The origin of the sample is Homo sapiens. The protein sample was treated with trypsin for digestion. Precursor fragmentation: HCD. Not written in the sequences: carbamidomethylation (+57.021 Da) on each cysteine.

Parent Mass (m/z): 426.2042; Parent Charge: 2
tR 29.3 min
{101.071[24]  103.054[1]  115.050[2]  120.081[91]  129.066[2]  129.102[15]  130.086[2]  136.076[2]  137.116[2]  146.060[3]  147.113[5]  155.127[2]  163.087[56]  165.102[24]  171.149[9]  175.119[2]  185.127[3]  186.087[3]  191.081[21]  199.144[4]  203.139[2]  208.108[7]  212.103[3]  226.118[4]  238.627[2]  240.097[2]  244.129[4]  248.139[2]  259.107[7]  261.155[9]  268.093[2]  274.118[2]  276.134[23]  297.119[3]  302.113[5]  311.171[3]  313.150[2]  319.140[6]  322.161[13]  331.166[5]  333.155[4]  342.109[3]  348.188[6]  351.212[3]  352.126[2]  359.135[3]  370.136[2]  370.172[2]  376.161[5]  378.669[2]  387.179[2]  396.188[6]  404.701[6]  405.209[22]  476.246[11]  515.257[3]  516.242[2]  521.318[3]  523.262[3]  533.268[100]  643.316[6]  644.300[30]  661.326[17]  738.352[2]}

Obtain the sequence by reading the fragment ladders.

The precursor, m/z 426.2042 with charge state 2+, has neutral mass 850.394 Da.

The y-ion series, read from the C-terminus, with a start of 19.018 (water plus a proton):
y1 147.113: +128.095 = K
y2 261.155: +114.042 = N
y3 348.188: +87.033 = S
y4 405.209: +57.021 = G
y5 476.246: +71.037 = A
y6 533.268: +57.022 = G
y7 661.326: +128.058 = Q
Between the last y ion and the whole peptide (MH+): 190.08 = F with the terminal +43.01

Reading from the N-terminal end, the b series starts at a proton (1.007):
b1 191.081: +190.074 = F with the terminal +43.01
b2 319.140: +128.059 = Q
b3 376.161: +57.021 = G

Matched peptide: [Carbamyl]-FQGAGSNK. Calculated mass: 850.393 Da.

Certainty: firm, 99%
Identified fragments:
101.071	imm(Q)
120.081	imm(F)
129.066	int GA
129.102	y1-H2O
130.086	y1-NH3
147.113	y1
163.087	a1
186.087	int QG
191.081	b1
238.627	y5++
244.129	y2-NH3
261.155	y2
302.113	b2-NH3
319.140	b2
322.161	y7-H2O++
331.166	y7++
348.188	y3
359.135	b3-NH3
376.161	b3
405.209	y4
476.246	y5
515.257	y6-H2O
516.242	y6-NH3
533.268	y6
643.316	y7-H2O
644.300	y7-NH3
661.326	y7